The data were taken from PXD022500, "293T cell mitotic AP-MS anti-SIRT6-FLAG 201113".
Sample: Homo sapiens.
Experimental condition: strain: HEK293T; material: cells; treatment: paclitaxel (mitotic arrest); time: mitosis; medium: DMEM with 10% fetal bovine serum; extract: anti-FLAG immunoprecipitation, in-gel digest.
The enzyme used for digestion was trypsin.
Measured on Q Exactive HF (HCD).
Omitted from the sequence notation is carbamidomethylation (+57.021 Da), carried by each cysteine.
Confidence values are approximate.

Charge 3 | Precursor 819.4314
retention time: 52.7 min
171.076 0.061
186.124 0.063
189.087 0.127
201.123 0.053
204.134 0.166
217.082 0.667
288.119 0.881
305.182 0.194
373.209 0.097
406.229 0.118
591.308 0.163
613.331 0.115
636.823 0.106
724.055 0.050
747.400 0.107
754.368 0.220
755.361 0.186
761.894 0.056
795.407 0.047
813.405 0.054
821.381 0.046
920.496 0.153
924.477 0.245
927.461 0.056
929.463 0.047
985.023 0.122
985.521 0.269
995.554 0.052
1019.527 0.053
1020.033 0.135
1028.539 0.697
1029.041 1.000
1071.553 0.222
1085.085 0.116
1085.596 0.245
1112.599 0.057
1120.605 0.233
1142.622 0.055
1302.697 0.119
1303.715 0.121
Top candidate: TDAISEEKLREIFGLYGQTTGK (near certain)
Modified residues: none | Monoisotopic mass: 2455.2595 Da | Precursor mass error: +5.2 ppm | Intensity explained: 85% | Backbone bonds with an ion: 14 of 21 | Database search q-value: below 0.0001 | Species: Homo sapiens | Order not shown by the fragments: T1-D2, E7-E11, G17-Q18, G21-K22
Identified fragments: 1029.041: y18(2+) isotope, 288.119: b3, 1028.539: y18(2+), 217.082: b2, 985.521: y17(2+) isotope, 924.477: y9, 1085.596: y19(2+) isotope, 1120.605: y20(2+), 1071.553: y10, 754.368: y7, 305.182: y3, 204.134: y2, 591.308: y6, 920.496: y16(2+), 1020.033: y18-17(2+), 189.087: a2, 985.023: y17(2+), 406.229: y4, 1085.085: y19(2+), 747.400: y20(3+), 636.823: b11(2+), 186.124: y2-18, 201.123: IS internal, 1019.527: y18-18(2+), 795.407: b14(2+)